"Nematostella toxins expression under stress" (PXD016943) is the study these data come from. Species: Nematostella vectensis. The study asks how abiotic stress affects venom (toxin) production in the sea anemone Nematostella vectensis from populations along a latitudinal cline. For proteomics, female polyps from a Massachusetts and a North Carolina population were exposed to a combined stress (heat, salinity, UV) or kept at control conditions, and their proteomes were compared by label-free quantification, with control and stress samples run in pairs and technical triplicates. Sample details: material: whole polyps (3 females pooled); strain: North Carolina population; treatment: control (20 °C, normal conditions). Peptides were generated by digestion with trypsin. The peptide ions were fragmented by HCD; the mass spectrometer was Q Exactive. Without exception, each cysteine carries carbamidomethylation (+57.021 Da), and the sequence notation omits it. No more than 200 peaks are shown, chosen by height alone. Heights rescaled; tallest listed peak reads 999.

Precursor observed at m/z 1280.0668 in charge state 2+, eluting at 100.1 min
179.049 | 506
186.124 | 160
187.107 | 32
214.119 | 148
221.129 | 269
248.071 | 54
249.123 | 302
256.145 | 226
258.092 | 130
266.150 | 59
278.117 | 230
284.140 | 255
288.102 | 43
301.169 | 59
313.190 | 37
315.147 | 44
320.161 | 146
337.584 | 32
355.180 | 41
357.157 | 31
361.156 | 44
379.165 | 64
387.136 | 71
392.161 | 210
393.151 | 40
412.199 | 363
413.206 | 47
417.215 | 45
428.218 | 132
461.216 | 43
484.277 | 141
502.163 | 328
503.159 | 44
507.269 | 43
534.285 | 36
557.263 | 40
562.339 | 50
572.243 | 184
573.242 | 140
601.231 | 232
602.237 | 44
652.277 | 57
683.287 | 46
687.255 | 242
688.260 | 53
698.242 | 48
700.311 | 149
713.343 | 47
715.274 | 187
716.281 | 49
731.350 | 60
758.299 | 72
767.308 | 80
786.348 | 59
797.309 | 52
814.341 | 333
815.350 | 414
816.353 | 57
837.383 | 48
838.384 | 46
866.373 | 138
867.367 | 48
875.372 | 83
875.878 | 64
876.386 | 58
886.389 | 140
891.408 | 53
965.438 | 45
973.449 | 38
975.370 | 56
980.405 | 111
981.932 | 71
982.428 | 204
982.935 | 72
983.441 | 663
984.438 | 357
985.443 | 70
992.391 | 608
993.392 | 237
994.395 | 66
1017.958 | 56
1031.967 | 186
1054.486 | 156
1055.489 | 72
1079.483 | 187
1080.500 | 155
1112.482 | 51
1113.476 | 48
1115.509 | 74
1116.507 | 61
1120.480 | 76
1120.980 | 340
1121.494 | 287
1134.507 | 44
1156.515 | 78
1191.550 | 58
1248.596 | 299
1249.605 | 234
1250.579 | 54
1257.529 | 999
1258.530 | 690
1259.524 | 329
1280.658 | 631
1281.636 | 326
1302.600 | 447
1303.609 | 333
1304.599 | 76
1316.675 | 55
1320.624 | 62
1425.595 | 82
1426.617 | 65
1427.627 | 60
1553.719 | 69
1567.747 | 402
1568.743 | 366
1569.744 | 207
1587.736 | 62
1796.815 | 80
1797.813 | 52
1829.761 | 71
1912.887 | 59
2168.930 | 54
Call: TFAPWQCDKPAPPAPCEDVNVC (near certain, 99%)
Modifications: only the fixed ones
Error: +6.3 ppm
Backbone bonds with an ion: 11 of 21
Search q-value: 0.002
Species: Nematostella vectensis
Measured neutral mass: 2558.119 Da
Cleavage: one end was not made by the enzyme
Residues the ladder does not order: T1-F2, W5-Q6, C7-D8, P10-A11, P12-A14, P15-V19
Peak labels: y1 = 179.049, y2 = 278.117, y3 = 392.161, y8 = 992.391, y11 = 1257.529, y14 = 1553.719, y19^2 = 1120.480, b2 = 249.123, b3 = 320.161, b4 = 417.215, b6 = 731.350, b9 = 1134.507, b11 = 1302.600, b14 = 1567.747, y8-17 = 975.370, b6-18 = 713.343, a2 = 221.129, internal-PAP = 266.150, internal-VNV = 313.190, internal-APW = 355.180, internal-PCE = 387.136, internal-PWQ = 412.199, internal-DVNV = 428.218, internal-PCED = 502.163, internal-PCEDV = 601.231, internal-PPAPCE = 652.277, internal-PWQCD = 687.255, internal-PCEDVN = 715.274, internal-PWQCDK = 815.350, internal-PWQ isotope = 413.206, internal-PCEDV isotope = 602.237, internal-PWQCD isotope = 688.260, internal-PCEDVN isotope = 716.281, internal-PWQCDK isotope = 816.353, y8 isotope = 993.392, y8 2nd isotope = 994.395, y11 isotope = 1258.530, y11 2nd isotope = 1259.524, b11 isotope = 1303.609, b14 isotope = 1568.743, b14 2nd isotope = 1569.744